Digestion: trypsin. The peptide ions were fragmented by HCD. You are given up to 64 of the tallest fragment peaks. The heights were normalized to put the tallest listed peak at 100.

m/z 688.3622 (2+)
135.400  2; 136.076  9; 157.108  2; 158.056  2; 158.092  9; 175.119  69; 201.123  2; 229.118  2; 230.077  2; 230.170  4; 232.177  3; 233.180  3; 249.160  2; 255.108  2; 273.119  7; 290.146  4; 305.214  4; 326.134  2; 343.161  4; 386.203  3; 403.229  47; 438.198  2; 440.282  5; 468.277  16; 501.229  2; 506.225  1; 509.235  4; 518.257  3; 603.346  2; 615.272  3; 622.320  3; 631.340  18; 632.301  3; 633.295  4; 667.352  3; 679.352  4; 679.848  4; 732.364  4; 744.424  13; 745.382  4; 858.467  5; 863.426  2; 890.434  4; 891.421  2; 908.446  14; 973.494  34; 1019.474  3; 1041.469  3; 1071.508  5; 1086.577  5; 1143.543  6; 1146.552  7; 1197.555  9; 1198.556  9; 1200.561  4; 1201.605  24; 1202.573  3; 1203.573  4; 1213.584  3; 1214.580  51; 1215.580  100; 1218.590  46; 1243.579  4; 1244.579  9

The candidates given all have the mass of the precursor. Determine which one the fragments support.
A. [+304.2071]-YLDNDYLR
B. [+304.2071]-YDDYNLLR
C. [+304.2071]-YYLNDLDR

Final answer: C, [+304.2071]-YYLNDLDR. Matched b and y ions stand at 4 for A, 4 for B and 14 for C.

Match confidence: 0.99
Peak assignments:
  136.076 Imm-Y
  157.108 y1-H2O+
  158.092 y1-NH3+
  175.119 y1+
  201.123 int. DL-CO
  229.118 int. DL
  230.077 int. ND
  273.119 y2-NH3+
  290.146 y2+
  305.214 cleaved tag
  343.161 int. LND
  386.203 y3-NH3+
  403.229 y3+
  440.282 a1+
  468.277 b1+
  501.229 y4-NH3+
  506.225 int. YLND
  518.257 y4+
  603.346 a2+
  615.272 y5-NH3+
  631.340 b2+
  632.301 y5+
  679.352 precursor-H2O++
  679.848 precursor-NH3++
  744.424 b3+
  745.382 y6+
  858.467 b4+
  890.434 y7-H2O+
  891.421 y7-NH3+
  908.446 y7+
  973.494 b5+
  1086.577 b6+
  1201.605 b7+